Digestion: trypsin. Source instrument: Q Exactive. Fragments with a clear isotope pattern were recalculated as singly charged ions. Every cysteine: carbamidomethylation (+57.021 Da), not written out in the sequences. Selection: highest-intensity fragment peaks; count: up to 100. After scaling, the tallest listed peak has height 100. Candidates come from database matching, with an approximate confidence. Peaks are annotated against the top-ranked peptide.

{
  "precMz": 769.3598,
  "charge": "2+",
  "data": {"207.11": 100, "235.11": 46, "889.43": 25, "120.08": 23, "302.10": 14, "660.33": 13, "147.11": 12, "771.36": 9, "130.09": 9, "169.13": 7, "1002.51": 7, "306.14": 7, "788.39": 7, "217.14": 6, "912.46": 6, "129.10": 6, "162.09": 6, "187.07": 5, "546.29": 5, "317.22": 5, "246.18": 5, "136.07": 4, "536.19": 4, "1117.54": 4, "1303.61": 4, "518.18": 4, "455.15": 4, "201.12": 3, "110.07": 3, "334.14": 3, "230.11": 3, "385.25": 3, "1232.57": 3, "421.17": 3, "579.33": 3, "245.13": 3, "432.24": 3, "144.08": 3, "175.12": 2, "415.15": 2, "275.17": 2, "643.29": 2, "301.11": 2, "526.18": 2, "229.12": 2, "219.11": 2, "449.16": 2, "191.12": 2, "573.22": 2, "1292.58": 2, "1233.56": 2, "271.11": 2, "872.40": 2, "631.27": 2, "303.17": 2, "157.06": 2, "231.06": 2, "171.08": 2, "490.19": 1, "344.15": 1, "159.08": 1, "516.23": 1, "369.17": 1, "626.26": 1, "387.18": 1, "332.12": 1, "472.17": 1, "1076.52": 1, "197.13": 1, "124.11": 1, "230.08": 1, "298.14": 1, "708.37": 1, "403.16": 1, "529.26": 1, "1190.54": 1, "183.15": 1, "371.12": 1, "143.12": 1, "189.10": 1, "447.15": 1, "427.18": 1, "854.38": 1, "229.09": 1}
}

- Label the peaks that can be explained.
  147.11 y1, 246.18 y2, 317.22 y3, 432.24 y4, 546.29 y5, 660.33 y6, 788.39 y7, 889.43 y8, 1002.51 y9, 1117.54 y10, 1232.57 y11, 1303.61 y12, 235.11 b2, 306.14 b3, 421.17 b4, 536.19 b5, 129.10 y1-H2O, 130.09 y1-NH3, 529.26 y5-NH3, 643.29 y6-NH3, 771.36 y7-NH3, 872.40 y8-NH3, 403.16 b4-H2O, 518.18 b5-H2O, 631.27 b6-H2O, 207.11 a2, 159.08 internal-AD-CO, 187.07 internal-AD, 191.12 internal-FA-CO, 201.12 internal-DL-CO, 219.11 internal-FA, 229.09 internal-NN, 229.12 internal-DL, 230.08 internal-ND, 230.11 internal-TQ, 231.06 internal-DD, 301.11 internal-NDA, 302.10 internal-ADD, 334.14 internal-FAD, 449.16 internal-FADD, 472.17 internal-QNND, 120.08 imm F

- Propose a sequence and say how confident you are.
  SFADDLTQNNDAVK (99%)